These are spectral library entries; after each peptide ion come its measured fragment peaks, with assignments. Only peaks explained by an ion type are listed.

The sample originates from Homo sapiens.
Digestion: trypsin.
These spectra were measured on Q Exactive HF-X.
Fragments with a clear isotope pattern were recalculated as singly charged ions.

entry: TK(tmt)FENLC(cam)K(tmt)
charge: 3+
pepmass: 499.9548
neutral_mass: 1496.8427
mz_array: [230.1709, 120.0811, 536.3078, 459.3140, 376.2767, 102.0552, 606.3834, 649.3923, 735.4265, 763.4354, 849.4683, 133.0433, 578.3887, 431.3184, 268.6575, 832.4382, 707.4307, 441.3028, 746.4108, 391.1621, 442.2881, 748.4209, 634.3782, 359.2500]
intensity_array: [100, 65, 61, 49, 37, 17, 12, 11, 10, 7, 6, 6, 5, 5, 4, 4, 4, 3, 3, 2, 2, 2, 2, 2]
annotation: ["intact tag", "imm F", "y2", "b2", "y1", "imm E", "b3", "y3", "b4", "y4", "b5", "imm C(cam)", "a3", "a2", "y2^2+", "b5-NH3", "a4", "b2-H2O", "y4-NH3", "internal-FEN", "b2-NH3", "internal-K(tmt)FEN", "internal-K(tmt)FE", "y1-NH3"]
Confidence: 99%

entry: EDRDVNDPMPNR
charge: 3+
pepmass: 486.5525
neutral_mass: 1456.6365
mz_array: [386.2156, 175.1194, 614.3102, 844.3461, 498.1956, 369.1891, 517.2573, 201.1063, 516.2064, 112.0872, 272.1363, 212.1035, 729.3196, 289.1629, 158.0928, 597.2650, 383.1683, 102.0551, 185.0923, 615.2745, 827.3198, 826.3337, 104.0529, 193.6119, 401.1788, 587.2785, 499.1780, 213.0876, 500.2303, 711.3060, 368.2037, 701.3218, 229.1006]
intensity_array: [100, 51, 43, 35, 24, 19, 17, 15, 14, 12, 12, 11, 11, 10, 9, 8, 7, 6, 6, 5, 5, 5, 4, 4, 4, 3, 3, 3, 3, 2, 2, 2, 2]
annotation: ["y3", "y1", "y5", "b7", "b4-H2O", "y3-NH3", "y4", "internal-PM-CO", "b4", "imm R-NH3", "y2-NH3", "internal-PN", "b6", "y2", "y1-NH3", "b5-H2O", "b3-H2O", "a1", "internal-DP-CO", "b5", "b7-NH3", "b7-H2O", "imm M", "y3^2+", "b3", "a5", "b4-NH3", "internal-DP", "y4-NH3", "b6-H2O", "y3-H2O", "a6", "internal-PM"]
Confidence: 99%

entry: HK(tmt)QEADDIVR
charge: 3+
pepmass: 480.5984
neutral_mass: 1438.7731
mz_array: [110.0715, 230.1709, 175.1194, 605.3740, 248.1665, 387.2726, 502.3000, 1302.7245, 688.3640, 817.4059, 158.0929, 1053.5186, 617.3265, 257.1616, 928.4435, 312.1958, 112.0872, 302.0993, 274.1881, 752.4283, 945.4632, 101.0712, 469.7502, 495.3257, 412.2362, 102.0552, 799.3955, 615.3656, 927.4561]
intensity_array: [100, 63, 50, 26, 23, 22, 19, 10, 9, 9, 9, 8, 7, 7, 7, 6, 6, 5, 5, 5, 5, 4, 4, 3, 3, 3, 2, 2, 1]
annotation: ["imm H", "intact tag", "y1", "b3-H2O", "b2^2+", "y3", "y4", "y9", "y6", "y7", "y1-NH3", "b7", "y5", "y2-NH3", "y8-NH3", "b3^2+", "imm R-NH3", "internal-ADD", "y2", "b4", "y8", "imm Q", "b6^2+", "b2", "b5^2+", "imm E", "y7-H2O", "internal-K(tmt)QE", "y8-H2O"]
Confidence: 99%

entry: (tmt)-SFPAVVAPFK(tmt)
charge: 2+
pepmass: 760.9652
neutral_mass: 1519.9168
mz_array: [230.1711, 620.3991, 317.2035, 376.2770, 464.2723, 120.0812, 691.4361, 436.2775, 731.4318, 268.1663, 632.3625, 830.4998, 289.2083, 790.5063, 901.5381, 703.4373, 1057.6648, 604.3681, 523.3468, 367.2352, 446.2616]
intensity_array: [100, 36, 33, 26, 24, 24, 16, 16, 15, 12, 11, 10, 10, 7, 6, 5, 5, 4, 4, 3, 3]
annotation: ["intact tag", "y3", "b1", "y1", "b2", "imm F", "y4", "a2", "b5", "internal-PAV", "b4", "b6", "a1", "y5", "b7", "a5", "y8", "a4", "y2", "internal-PAVV", "b2-H2O"]
Confidence: 99%